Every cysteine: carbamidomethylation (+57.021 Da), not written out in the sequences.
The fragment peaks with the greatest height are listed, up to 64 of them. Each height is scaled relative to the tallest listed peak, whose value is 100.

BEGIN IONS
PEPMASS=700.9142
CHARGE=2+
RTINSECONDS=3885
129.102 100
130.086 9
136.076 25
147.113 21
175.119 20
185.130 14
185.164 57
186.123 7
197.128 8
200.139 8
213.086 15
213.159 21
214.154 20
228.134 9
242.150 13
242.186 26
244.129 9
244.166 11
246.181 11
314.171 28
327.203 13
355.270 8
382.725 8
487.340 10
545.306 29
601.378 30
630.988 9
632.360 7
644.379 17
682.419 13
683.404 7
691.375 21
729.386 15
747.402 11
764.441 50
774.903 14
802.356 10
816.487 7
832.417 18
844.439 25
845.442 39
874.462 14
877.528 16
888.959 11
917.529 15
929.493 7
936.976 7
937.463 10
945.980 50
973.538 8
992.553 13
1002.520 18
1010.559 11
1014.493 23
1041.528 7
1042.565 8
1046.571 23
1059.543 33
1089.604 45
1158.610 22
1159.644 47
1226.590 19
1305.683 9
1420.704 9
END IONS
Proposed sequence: LKIETTAGDIIVK (confidence 0.90)
PTMs: none
Calculated mass: 1399.8286 Da
Share of listed intensity explained: 20%
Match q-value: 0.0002
Observed mass: 1399.814 Da
Matched peaks:
ion	m/z
y(1)	147.113
y(2)	246.181
y(8)	816.487
y(9)	917.529
y(10)	1046.571
y(12)^2	644.379
b(2)	242.186
b(3)	355.270
b(9)	929.493
y(1)-H2O	129.102
y(1)-NH3	130.086
Probably mixed in: VINLDKDSEPDIYNAIKR (3+), giving y(1) 175.119, b(2) 213.159, b(3) 327.203, y(5) 601.378, b(6) 683.404, y(6) 764.441, y(7) 877.528, y(8) 992.553, y(9) 1089.604, b(11) 1226.590, y(11) 1305.683, y(12) 1420.704

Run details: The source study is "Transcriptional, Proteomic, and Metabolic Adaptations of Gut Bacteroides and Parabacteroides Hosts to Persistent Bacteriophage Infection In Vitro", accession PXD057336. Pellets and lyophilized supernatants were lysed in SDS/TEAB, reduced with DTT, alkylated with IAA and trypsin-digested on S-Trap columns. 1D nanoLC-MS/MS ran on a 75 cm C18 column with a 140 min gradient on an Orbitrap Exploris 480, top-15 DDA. The peptides result from digestion with trypsin. The instrument was Orbitrap Exploris 480, and the fragmentation method was HCD.